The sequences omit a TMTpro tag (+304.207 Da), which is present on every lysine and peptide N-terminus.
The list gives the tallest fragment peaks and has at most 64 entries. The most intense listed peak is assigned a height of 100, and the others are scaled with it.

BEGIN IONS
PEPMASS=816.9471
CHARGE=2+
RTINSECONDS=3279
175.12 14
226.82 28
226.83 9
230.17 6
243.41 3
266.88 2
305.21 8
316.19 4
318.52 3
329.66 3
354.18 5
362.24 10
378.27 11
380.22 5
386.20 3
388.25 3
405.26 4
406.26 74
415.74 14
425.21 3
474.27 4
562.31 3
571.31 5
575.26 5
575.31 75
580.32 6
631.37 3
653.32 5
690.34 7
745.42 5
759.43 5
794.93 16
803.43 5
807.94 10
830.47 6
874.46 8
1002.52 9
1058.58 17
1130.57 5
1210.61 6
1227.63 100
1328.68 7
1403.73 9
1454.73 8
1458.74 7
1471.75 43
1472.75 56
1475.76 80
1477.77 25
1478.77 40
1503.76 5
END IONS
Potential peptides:
* TPQQALDTAVER	0.99
Chemical formula: C63[13C]7H118N18[15N]2O24; Precursor mass error: -0.4 ppm; Backbone bonds with an ion: 9 of 11; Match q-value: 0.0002; Measured neutral mass: 1631.880 Da; Residues whose order the peaks leave open: A9-E11
Assigned peaks: 175.12 is y1 | 305.21 is intact tag | 354.18 is internal PQQ | 378.27 is a1 | 386.20 is y3-NH3 | 406.26 is b1 | 425.21 is internal PQQA | 474.27 is y4 | 575.31 is y5 | 631.37 is b3 | 653.32 is internal PQQALD | 690.34 is y6 | 759.43 is b4 | 803.43 is y7 | 807.94 is prec-H2O++ | 830.47 is b5 | 874.46 is y8 | 1002.52 is y9 | 1058.58 is b7 | 1130.57 is y10 | 1210.61 is y11-NH3 | 1227.63 is y11

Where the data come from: The protease here was trypsin. The experiment used Orbitrap Fusion Lumos as its mass spectrometer.